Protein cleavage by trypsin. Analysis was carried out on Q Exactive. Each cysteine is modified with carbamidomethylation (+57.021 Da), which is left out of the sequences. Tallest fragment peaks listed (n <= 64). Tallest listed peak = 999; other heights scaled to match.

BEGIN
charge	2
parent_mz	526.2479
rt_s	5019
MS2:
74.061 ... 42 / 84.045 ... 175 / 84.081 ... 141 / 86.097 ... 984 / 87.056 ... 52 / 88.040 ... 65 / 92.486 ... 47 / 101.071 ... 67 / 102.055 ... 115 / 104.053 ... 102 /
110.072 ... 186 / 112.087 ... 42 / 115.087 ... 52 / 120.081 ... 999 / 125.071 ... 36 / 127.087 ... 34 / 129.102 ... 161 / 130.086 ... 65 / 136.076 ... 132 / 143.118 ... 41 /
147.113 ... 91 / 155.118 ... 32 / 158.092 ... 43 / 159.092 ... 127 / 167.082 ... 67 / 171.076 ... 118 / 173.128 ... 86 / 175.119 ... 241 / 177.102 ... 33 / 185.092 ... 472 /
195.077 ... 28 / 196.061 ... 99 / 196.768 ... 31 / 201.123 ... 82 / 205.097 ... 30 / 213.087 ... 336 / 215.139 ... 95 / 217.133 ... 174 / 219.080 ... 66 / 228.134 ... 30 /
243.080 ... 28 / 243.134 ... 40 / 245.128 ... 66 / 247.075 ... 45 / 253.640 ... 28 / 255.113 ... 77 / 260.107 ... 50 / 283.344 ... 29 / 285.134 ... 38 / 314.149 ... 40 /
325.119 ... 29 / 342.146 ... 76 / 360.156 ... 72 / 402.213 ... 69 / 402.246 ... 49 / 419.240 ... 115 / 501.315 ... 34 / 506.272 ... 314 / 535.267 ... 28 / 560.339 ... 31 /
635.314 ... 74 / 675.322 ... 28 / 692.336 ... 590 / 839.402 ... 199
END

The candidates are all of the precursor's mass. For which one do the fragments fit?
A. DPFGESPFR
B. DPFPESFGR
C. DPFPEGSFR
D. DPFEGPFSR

Choose A, DPFGESPFR.

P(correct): 99%
Peaks accounted for: 175.119 is y1 | 419.240 is y3 | 506.272 is y4 | 253.640 is y4++ | 635.314 is y5 | 692.336 is y6 | 839.402 is y7 | 213.087 is b2 | 360.156 is b3 | 158.092 is y1-NH3 | 402.213 is y3-NH3 | 245.128 is y4-NH3++ | 195.077 is b2-H2O | 342.146 is b3-H2O | 88.040 is a1 | 185.092 is a2 | 177.102 is int(FG-CO) | 205.097 is int(FG) | 84.045 is imm. E-H2O | 102.055 is imm. E | 112.087 is imm. R-NH3 | 120.081 is imm. F